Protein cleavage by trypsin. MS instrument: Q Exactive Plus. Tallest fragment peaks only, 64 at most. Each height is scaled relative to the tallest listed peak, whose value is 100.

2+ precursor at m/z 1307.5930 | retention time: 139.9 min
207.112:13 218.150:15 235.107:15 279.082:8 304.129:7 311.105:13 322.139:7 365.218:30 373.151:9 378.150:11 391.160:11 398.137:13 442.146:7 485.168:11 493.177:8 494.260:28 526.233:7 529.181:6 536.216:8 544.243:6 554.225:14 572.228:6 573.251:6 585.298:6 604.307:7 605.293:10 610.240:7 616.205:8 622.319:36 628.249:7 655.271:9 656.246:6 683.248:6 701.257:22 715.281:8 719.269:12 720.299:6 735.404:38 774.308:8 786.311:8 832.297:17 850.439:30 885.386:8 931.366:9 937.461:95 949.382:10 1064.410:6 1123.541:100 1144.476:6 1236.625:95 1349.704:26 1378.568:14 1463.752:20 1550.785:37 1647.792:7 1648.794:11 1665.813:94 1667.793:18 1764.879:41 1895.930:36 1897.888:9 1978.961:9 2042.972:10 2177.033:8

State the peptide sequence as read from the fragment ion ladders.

The precursor's neutral mass is 2613.171 Da, given m/z 1307.5930 and charge 2+.

For the y series, read from the C-terminus and start from water plus a proton (19.018):
y2 218.150: +199.132 = possibly A + K (order not shown)
y3 365.218: +147.068 = F
y4 494.260: +129.042 = E
y5 622.319: +128.059 = Q
y6 735.404: +113.085 = L/I
y8 937.461: +202.057 = possibly D + S (order not shown)
y9 1123.541: +186.080 = W
y10 1236.625: +113.084 = L/I
y11 1349.704: +113.079 = L/I
y12 1463.752: +114.048 = N
y13 1550.785: +87.033 = S
y14 1665.813: +115.028 = D
y15 1764.879: +99.066 = V
y16 1895.930: +131.051 = M
y17 2042.972: +147.042 = M(+15.99)
Interval from the last y ion to the full peptide (MH+): 571.21 = a gap of unknown composition

Beginning at a proton (1.007), read the b ions from the N-terminus:
b2 235.107: +234.100 = possibly A + Y, or F + S, or H + P (order not shown)
b3 322.139: +87.032 = S
b 719.269: +397.130 = a gap of unknown composition
b 949.382: +230.113 = possibly M + V (order not shown)
b 1064.410: +115.028 = D
b 1378.568: +314.158 = possibly K + W (order not shown)

Between the cleavages of b 322.139 and y 2042.972, by the precursor mass: 250.08 = possibly C + F (order not shown)

Together the steps give <234.100>S<250.08>M(+15.99)MVDSNLLW<202.057>LQEF<199.132>, with each open stretch written as its mass. Read L as L or I.

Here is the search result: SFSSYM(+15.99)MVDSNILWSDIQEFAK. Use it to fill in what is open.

234.100 = SF (calculated 234.100)
250.08 = SY (calculated 250.095)
202.057 = SD (calculated 202.059)
199.132 = AK (calculated 199.132)
The whole peptide comes to 2613.177 Da, against 2613.171 measured.

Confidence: 99%
Annotation: 207.112 (a2), 218.150 (y2), 235.107 (b2), 279.082 (int M(+15.99)M), 304.129 (b3-H2O), 311.105 (int YM(+15.99)), 322.139 (b3), 365.218 (y3), 378.150 (int M(+15.99)MV), 391.160 (b4-H2O), 398.137 (int SYM(+15.99)), 442.146 (int YM(+15.99)M), 485.168 (int SSYM(+15.99)), 493.177 (int M(+15.99)MVD), 494.260 (y4), 529.181 (int SYM(+15.99)M), 554.225 (b5-H2O), 604.307 (y5-H2O), 605.293 (y5-NH3), 622.319 (y5), 655.271 (b6-CH4SO), 701.257 (b6-H2O), 719.269 (b6), 735.404 (y6), 786.311 (b7-CH4SO), 832.297 (b7-H2O), 885.386 (b8-CH4SO), 931.366 (b8-H2O), 937.461 (y8), 949.382 (b8), 1064.410 (b9), 1123.541 (y9), 1236.625 (y10), 1349.704 (y11), 1378.568 (b12), 1463.752 (y12), 1550.785 (y13), 1647.792 (y14-H2O), 1648.794 (y14-NH3), 1665.813 (y14), 1764.879 (y15), 1895.930 (y16), 1978.961 (y17-CH4SO), 2042.972 (y17)